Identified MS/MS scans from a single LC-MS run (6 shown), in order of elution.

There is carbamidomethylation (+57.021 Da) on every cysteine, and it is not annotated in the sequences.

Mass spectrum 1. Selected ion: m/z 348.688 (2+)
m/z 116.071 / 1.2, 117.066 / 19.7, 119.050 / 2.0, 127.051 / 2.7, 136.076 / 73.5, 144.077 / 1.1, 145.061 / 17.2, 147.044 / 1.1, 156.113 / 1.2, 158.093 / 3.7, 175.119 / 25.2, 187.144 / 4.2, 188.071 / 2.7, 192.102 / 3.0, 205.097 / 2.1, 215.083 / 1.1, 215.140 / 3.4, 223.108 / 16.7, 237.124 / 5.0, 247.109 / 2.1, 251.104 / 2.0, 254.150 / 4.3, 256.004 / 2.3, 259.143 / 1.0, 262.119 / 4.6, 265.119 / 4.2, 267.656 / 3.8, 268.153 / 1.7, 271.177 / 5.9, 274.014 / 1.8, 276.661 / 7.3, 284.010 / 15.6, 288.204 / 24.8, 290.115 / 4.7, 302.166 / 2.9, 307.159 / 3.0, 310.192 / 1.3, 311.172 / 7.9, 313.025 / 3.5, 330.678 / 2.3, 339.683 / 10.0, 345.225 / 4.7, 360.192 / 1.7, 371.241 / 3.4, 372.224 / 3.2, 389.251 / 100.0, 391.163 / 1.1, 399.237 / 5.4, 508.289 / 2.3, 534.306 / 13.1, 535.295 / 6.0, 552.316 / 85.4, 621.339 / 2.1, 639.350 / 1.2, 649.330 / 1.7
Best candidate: GSYTLR, confident
Assigned peaks:
- y1 +R, 175.119
- y2 +L, 288.204
- y3 +T, 389.251
- y4 +Y, 552.316
- y4++, 276.661
- y5 +S, 639.350
- b2 +GS, 145.061
- y1-NH3, 158.093
- y2-NH3, 271.177
- y3-H2O, 371.241
- y3-NH3, 372.224
- y4-H2O, 534.306
- y4-H2O++, 267.656
- y5-H2O, 621.339
- y5-H2O++, 311.172
- b2-H2O, 127.051
- b3-H2O, 290.115
- b4-H2O, 391.163
- a2, 117.066
- precursor-H2O++, 339.683
- internal TL-CO, 187.144
- internal TL, 215.140
- internal SY-CO, 223.108
- internal YT-CO, 237.124
- internal YT-H2O, 247.109
- internal SY, 251.104
- internal YT, 265.119
- immonium Y, 136.076

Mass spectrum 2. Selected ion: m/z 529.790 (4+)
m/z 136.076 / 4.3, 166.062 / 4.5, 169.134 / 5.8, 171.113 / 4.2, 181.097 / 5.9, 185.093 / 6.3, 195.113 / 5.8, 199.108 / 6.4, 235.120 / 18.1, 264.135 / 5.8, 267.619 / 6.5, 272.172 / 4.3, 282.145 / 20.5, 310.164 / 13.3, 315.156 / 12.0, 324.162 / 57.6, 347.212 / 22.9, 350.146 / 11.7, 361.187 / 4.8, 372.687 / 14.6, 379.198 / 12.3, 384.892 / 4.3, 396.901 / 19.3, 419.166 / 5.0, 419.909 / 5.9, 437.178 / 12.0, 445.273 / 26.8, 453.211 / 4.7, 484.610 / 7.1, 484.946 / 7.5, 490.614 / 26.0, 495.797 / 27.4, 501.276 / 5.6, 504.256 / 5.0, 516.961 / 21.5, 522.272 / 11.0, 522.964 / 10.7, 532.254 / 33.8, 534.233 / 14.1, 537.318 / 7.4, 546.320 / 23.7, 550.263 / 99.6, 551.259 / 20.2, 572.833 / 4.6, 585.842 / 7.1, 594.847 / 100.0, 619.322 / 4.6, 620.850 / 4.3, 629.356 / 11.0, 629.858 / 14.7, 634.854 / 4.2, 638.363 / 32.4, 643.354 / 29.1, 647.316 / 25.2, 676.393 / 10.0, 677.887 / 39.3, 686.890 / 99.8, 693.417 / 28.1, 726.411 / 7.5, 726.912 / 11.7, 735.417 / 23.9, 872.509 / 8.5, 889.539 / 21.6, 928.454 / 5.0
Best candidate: PHDSLPPPSPTTPVPAPRPR, confident
Assigned peaks:
- y2 +PR, 272.172
- y6, 693.417
- y6++, 347.212
- y8 +PV, 889.539
- y8++, 445.273
- y9++ +T, 495.797
- y10++ +T, 546.320
- y11++ +P, 594.847
- y11+++, 396.901
- y12++ +S, 638.363
- y13++ +P, 686.890
- y14++ +P, 735.417
- y14+++, 490.614
- y15+++ +P, 522.964
- b2 +PH, 235.120
- b3 +D, 350.146
- b4 +S, 437.178
- b5 +L, 550.263
- b6 +P, 647.316
- b6++, 324.162
- b7++ +P, 372.687
- b9 +PS, 928.454
- y6-NH3, 676.393
- y8-NH3, 872.509
- y10-H2O++, 537.318
- y11-H2O++, 585.842
- y12-H2O++, 629.356
- y13-H2O++, 677.887
- y14-H2O++, 726.411
- b4-H2O, 419.166
- b5-H2O, 532.254
- b6-H2O++, 315.156
- b10-H2O++, 504.256
- a5, 522.272
- a6, 619.322
- internal PT-CO, 171.113
- internal PT-H2O, 181.097
- internal PS, 185.093
- internal PP, 195.113
- internal PT, 199.108
- internal PPS-H2O, 264.135
- internal PPS, 282.145
- internal PPPS, 379.198
- internal HDSL, 453.211
- y12-H2O++ isotope, 629.858
- y14-H2O++ isotope, 726.912

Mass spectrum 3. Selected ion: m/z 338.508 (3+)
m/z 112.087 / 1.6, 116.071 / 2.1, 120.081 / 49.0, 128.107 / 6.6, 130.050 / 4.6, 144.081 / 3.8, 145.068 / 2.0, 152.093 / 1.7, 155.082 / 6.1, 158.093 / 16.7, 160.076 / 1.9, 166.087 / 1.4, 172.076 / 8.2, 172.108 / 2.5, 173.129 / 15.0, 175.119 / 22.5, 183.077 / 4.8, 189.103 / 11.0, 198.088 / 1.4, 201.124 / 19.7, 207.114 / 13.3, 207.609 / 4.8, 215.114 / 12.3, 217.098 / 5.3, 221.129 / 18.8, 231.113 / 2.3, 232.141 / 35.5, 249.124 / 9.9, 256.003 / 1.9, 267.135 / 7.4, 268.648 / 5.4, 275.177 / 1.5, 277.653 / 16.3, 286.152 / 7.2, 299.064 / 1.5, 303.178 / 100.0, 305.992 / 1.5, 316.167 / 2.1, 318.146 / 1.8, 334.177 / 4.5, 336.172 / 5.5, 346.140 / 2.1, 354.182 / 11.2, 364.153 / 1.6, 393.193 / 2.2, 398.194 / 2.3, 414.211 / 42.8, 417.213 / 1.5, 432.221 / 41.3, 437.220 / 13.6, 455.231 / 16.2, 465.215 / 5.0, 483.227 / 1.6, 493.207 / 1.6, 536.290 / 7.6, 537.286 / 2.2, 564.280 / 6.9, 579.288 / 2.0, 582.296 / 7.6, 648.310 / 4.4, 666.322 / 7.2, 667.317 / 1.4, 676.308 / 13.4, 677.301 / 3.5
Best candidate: VTFSFEAGR, confident
Assigned peaks:
- y1 +R, 175.119
- y2 +G, 232.141
- y3 +A, 303.178
- y3++, 152.093
- y4 +E, 432.221
- y5 +F, 579.288
- y6 +S, 666.322
- b2 +VT, 201.124
- b5 +FSF, 582.296
- y1-NH3, 158.093
- y2-NH3, 215.114
- y3-NH3, 286.152
- y4-H2O, 414.211
- y4-H2O++, 207.609
- y6-H2O, 648.310
- y7-H2O++, 398.194
- b4-H2O, 417.213
- b5-H2O, 564.280
- a2, 173.129
- internal TF-CO, 221.129
- internal TF-H2O, 231.113
- internal TF, 249.124
- internal SFE-H2O, 346.140
- internal SFE, 364.153
- internal TFSF, 483.227
- immonium R-NH3, 112.087
- immonium F, 120.081

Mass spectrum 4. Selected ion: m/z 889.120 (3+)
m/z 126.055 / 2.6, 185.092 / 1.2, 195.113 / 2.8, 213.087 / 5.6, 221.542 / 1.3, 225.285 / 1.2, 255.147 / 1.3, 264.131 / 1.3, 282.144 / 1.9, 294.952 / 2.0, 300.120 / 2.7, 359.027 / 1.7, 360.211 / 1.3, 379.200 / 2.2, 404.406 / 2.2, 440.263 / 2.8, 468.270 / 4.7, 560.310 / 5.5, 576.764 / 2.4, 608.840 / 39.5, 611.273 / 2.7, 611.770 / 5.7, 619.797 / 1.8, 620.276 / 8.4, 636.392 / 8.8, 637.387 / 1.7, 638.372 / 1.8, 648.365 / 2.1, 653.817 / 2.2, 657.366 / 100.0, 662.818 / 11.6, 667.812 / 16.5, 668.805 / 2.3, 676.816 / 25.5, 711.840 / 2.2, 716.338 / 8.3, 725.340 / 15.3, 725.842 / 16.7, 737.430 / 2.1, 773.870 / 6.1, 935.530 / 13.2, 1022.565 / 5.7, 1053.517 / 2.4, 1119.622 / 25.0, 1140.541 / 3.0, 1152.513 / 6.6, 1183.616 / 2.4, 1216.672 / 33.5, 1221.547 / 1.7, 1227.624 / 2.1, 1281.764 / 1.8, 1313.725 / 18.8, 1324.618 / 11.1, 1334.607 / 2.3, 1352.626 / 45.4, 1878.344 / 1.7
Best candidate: PDSPYSRPHDSLPPPSPTTPVPAPR, confident
Assigned peaks:
- y4, 440.263
- y7 +TPV, 737.430
- y9 +PT, 935.530
- y9++, 468.270
- y10 +S, 1022.565
- y11 +P, 1119.622
- y11++, 560.310
- y12 +P, 1216.672
- y12++, 608.840
- y13 +P, 1313.725
- y13++, 657.366
- y22++, 1183.616
- b2 +PD, 213.087
- b3 +S, 300.120
- b10, 1152.513
- b10++, 576.764
- b11++ +S, 620.276
- b12 +L, 1352.626
- b12++, 676.816
- b13++ +P, 725.340
- b14++ +P, 773.870
- y2-NH3, 255.147
- y7-H2O++, 360.211
- y13-H2O++, 648.365
- b11-H2O++, 611.273
- b12-H2O, 1334.607
- b12-H2O++, 667.812
- b13-H2O++, 716.338
- a2, 185.092
- internal PP, 195.113
- internal PPS, 282.144
- internal PPPS, 379.200
- b13++ isotope, 725.842

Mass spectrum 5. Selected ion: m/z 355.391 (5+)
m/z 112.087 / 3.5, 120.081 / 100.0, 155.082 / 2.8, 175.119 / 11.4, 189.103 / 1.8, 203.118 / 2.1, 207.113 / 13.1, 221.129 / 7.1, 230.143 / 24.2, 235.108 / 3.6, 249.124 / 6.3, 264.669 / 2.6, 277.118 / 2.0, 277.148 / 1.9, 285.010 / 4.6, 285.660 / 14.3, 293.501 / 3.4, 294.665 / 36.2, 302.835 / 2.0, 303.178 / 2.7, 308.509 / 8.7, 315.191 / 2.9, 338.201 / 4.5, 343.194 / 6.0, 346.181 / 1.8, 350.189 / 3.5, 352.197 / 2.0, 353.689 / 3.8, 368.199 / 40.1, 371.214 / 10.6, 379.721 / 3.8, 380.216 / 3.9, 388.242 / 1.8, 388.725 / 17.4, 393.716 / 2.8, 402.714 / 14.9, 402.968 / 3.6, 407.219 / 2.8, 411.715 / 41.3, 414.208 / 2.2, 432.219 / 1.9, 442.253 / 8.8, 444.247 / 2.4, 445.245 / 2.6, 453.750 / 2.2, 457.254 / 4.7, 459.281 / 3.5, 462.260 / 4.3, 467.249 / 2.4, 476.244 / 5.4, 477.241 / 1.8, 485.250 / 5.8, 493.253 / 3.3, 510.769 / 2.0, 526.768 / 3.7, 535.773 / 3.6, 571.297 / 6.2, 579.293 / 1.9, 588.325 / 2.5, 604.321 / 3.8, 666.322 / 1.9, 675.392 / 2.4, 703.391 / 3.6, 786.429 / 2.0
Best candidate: FGRDKVTFSFEAGRR, confident
Assigned peaks:
- y1 +R, 175.119
- y3 +GR, 388.242
- y4 +A, 459.281
- y4++, 230.143
- y5 +E, 588.325
- y5++, 294.665
- y6++ +F, 368.199
- y7++ +S, 411.715
- y8++ +F, 485.250
- y9++ +T, 535.773
- b5, 604.321
- b6 +V, 703.391
- b6++, 352.197
- y3-NH3, 371.214
- y4-NH3, 442.253
- y5-NH3, 571.297
- y5-H2O++, 285.660
- y8-H2O++, 476.244
- y9-H2O++, 526.768
- b7-H2O, 786.429
- b7-H2O++, 393.716
- b8-H2O++, 467.249
- b9-H2O++, 510.769
- a6, 675.392
- internal FS-CO, 207.113
- internal TF-CO, 221.129
- internal FS, 235.108
- internal TF, 249.124
- internal FE, 277.118
- internal EAGR, 414.208
- internal DKVT, 444.247
- internal GRDK, 457.254
- immonium R-NH3, 112.087
- immonium F, 120.081

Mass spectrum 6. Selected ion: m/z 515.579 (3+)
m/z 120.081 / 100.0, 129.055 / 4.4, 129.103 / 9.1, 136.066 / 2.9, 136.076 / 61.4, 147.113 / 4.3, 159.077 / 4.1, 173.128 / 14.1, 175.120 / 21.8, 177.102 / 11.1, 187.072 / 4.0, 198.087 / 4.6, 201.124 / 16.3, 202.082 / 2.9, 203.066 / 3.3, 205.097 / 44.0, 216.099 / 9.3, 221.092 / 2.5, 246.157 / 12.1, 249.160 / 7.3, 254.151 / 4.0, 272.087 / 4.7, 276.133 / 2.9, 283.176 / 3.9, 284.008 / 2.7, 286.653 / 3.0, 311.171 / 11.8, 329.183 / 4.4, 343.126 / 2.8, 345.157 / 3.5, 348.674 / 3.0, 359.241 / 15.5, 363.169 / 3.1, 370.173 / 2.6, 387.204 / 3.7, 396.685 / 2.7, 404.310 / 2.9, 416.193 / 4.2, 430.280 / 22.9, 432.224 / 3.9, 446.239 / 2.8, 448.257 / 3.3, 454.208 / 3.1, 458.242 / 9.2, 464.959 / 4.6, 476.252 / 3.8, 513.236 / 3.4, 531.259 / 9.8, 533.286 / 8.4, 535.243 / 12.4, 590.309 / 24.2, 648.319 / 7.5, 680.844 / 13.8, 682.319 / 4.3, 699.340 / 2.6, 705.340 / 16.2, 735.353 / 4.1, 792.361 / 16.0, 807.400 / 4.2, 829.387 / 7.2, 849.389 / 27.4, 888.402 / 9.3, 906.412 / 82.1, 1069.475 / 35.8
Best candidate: FGASLYGGSDCALAR, confident
Assigned peaks:
- y1 +R, 175.120
- y2 +A, 246.157
- y3 +L, 359.241
- y4 +A, 430.280
- y5 +C, 590.309
- y6 +D, 705.340
- y7 +S, 792.361
- y7++, 396.685
- y8 +G, 849.389
- y9 +G, 906.412
- y10 +Y, 1069.475
- y10++, 535.243
- b2 +FG, 205.097
- b3 +A, 276.133
- b4 +S, 363.169
- b5 +L, 476.252
- y8-H2O++, 416.193
- y9-H2O, 888.402
- b4-H2O, 345.157
- b5-H2O, 458.242
- b8-H2O, 735.353
- a2, 177.102
- a5, 448.257
- internal AS, 159.077
- internal SL-CO, 173.128
- internal GAS-H2O, 198.087
- internal SL, 201.124
- internal GGS, 202.082
- internal SD, 203.066
- internal GAS, 216.099
- internal YG, 221.092
- internal GASL, 329.183
- immonium F, 120.081
- immonium Y, 136.076

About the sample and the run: Sample origin: Homo sapiens. The protease used was trypsin. Frag. method: HCD.